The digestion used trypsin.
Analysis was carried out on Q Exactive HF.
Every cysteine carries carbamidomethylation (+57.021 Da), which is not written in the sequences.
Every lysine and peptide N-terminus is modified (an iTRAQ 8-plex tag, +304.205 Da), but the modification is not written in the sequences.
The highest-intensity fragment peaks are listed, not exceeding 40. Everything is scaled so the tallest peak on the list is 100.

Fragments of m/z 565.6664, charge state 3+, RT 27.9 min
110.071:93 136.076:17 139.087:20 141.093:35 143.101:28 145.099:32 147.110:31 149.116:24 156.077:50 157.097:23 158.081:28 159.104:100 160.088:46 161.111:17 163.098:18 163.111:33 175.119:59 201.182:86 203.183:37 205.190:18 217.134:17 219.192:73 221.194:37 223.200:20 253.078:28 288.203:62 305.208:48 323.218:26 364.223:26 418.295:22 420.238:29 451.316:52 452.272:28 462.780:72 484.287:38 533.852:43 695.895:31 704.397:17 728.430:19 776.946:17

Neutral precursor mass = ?
The calculation (m/z − 1.00728) × 3 returns 1693.977 Da.

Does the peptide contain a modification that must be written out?
No, none.

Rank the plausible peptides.
DKDITPEIR
ID confidence: 98%
Close rivals: none in contention

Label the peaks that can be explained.
175.12 y1+
288.20 y2+
728.43 y6+
420.24 b1+
484.29 b3++
704.40 b7++
695.90 b7-NH3++

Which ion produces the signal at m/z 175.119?
At m/z 175.119: y1+, corresponding to the last residue (R), charge 1+.

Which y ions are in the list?
y1, y2 and y6.

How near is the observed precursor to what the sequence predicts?
Computed m/z 565.6681, giving -3.0 ppm error.